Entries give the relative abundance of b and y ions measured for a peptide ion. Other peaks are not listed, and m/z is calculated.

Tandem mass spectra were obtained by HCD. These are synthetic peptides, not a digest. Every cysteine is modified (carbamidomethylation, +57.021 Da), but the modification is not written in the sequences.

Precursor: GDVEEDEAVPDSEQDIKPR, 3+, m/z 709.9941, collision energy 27
272.124, int 16.0 b3
272.172, int 7.0 y2
400.267, int 5.2 y3
401.167, int 8.9 b4
486.759, int 3.7 y8++
513.351, int 8.6 y4
530.209, int 5.4 b5
592.799, int 100.0 y10++
642.333, int 33.8 y11++
677.852, int 16.6 y12++
742.373, int 9.2 y13++
774.279, int 3.8 b7
799.886, int 22.9 y14++
864.408, int 34.8 y15++
928.929, int 31.9 y16++
972.511, int 5.0 y8
1184.591, int 58.8 y10
1283.659, int 4.2 y11

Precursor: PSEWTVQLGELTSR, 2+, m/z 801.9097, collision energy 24
175.119, int 9.9 y1
185.092, int 13.8 b2
262.151, int 10.7 y2
314.135, int 47.2 b3
363.199, int 17.7 y3
476.283, int 19.7 y4
500.214, int 40.6 b4
601.262, int 28.0 b5
605.325, int 15.0 y5
645.346, int 8.3 y11++
662.347, int 87.3 y6
700.330, int 30.4 b6
709.867, int 6.9 y12++
753.383, int 5.3 y13++
775.431, int 59.9 y7
828.389, int 25.3 b7
903.489, int 100.0 y8
941.473, int 25.0 b8
998.494, int 7.4 b9
1002.558, int 51.5 y9
1103.605, int 57.4 y10
1127.537, int 5.8 b10
1289.685, int 27.9 y11
1418.727, int 11.0 y12
1505.759, int 10.5 y13

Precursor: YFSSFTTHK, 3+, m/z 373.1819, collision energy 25
147.113, int 22.1 y1
193.113, int 1.4 y3++
243.637, int 9.4 y4++
284.172, int 33.4 y2
311.139, int 28.3 b2
317.171, int 29.8 y5++
360.687, int 42.2 y6++
385.219, int 44.6 y3
398.171, int 7.1 b3
404.203, int 100.0 y7++
477.738, int 62.9 y8++
485.203, int 4.0 b4
486.267, int 85.0 y4
633.336, int 73.8 y5
720.367, int 83.1 y6
807.400, int 56.3 y7

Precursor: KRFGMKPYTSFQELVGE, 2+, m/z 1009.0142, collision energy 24
148.060, int 1.1 y1
205.082, int 1.4 y2
285.203, int 2.0 b2
304.150, int 1.5 y3
417.234, int 1.9 y4
546.277, int 1.8 y5
620.334, int 3.0 b5
672.350, int 1.3 b11++
674.336, int 1.5 y6
736.379, int 5.2 b12++
748.429, int 19.2 b6
800.901, int 18.0 b13++
857.443, int 51.7 b14++
906.977, int 100.0 b15++
935.488, int 21.2 b16++
944.967, int 7.7 y16++
1109.592, int 1.9 b9
1269.600, int 3.7 y11

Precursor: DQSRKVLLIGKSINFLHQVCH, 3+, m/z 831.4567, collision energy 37
156.077, int 100.0 y1
244.093, int 3.7 b2
316.107, int 21.9 y2
357.698, int 2.1 b6++
414.240, int 2.0 b7++
415.176, int 28.7 y3
487.226, int 3.6 b4
543.234, int 6.5 y4
615.321, int 5.1 b5
619.883, int 3.0 b11++
663.399, int 7.4 b12++
680.293, int 11.7 y5
714.389, int 6.4 b6
793.377, int 3.5 y6
827.473, int 11.6 b7
833.448, int 2.6 y14++
850.496, int 2.4 b15++
907.038, int 2.9 b16++
940.557, int 14.3 b8
975.568, int 4.2 b17++
1039.597, int 3.8 b18++
1053.641, int 11.5 b9
1110.663, int 3.3 b10
1254.605, int 3.8 y10

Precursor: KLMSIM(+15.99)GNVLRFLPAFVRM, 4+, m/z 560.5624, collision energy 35
150.058, int 41.3 y1
242.186, int 7.9 b2
306.159, int 9.9 y2
360.693, int 47.1 b6++
360.697, int 47.1 y6++
373.227, int 6.1 b3
405.228, int 17.3 y3
420.570, int 8.3 b11+++
460.259, int 25.0 b4
552.296, int 68.7 y4
552.301, int 68.7 b10++
573.343, int 41.4 b5
623.333, int 50.7 y5
625.366, int 32.9 y10++
630.352, int 47.6 b11++
674.900, int 23.0 y11++
703.886, int 66.8 b12++
704.382, int 46.9 y18+++
720.378, int 100.0 b6
720.386, int 100.0 y6
731.921, int 11.9 y12++
760.428, int 98.5 b13++
760.432, int 98.5 y13++
833.950, int 11.6 y14++

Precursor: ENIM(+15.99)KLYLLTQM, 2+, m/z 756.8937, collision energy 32
150.058, int 27.7 y1
244.093, int 93.3 b2
278.117, int 100.0 y2
357.177, int 56.5 b3
379.165, int 68.0 y3
454.731, int 3.3 b7++
492.249, int 11.7 y4
504.212, int 23.4 b4
511.273, int 10.6 b8++
567.815, int 3.0 b9++
605.333, int 9.5 y5
618.339, int 4.1 b10++
632.307, int 9.6 b5
682.368, int 3.1 b11++
745.391, int 49.5 b6
768.396, int 3.0 y6
881.480, int 3.2 y7
908.455, int 47.8 b7
1009.575, int 14.4 y8
1021.539, int 54.8 b8
1134.623, int 19.6 b9
1156.610, int 10.5 y9
1235.670, int 8.9 b10

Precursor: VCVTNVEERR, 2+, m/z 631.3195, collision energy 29
175.119, int 57.5 y1
260.106, int 100.0 b2
331.220, int 48.8 y2
359.175, int 12.1 b3
460.263, int 14.1 y3
501.770, int 20.0 y8++
581.785, int 50.7 y9++
1087.520, int 20.5 b9

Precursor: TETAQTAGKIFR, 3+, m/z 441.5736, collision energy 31
175.119, int 28.4 y1
231.098, int 51.0 b2
282.187, int 5.0 y4++
322.187, int 13.6 y2
396.740, int 14.2 y7++
435.271, int 17.8 y3
460.769, int 29.7 y8++
496.288, int 36.0 y9++
546.812, int 100.0 y10++
611.333, int 13.8 y11++
620.388, int 43.8 y5
691.425, int 40.2 y6
792.473, int 63.3 y7
920.531, int 24.7 y8
991.568, int 6.4 y9

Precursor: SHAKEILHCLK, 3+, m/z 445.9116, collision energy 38
147.113, int 20.0 y1
225.098, int 100.0 b2
260.197, int 8.4 y2
277.140, int 4.0 b5++
279.147, int 20.2 y4++
296.135, int 27.1 b3
333.682, int 1.6 b6++
335.689, int 6.1 y5++
420.228, int 50.5 y3
424.230, int 5.0 b4
458.754, int 5.2 b8++
520.800, int 4.4 y8++
553.273, int 16.1 b5
556.318, int 1.6 y9++
557.286, int 51.1 y4
666.357, int 8.1 b6
670.370, int 21.2 y5
779.441, int 3.5 b7
783.455, int 7.6 y6
912.497, int 12.0 y7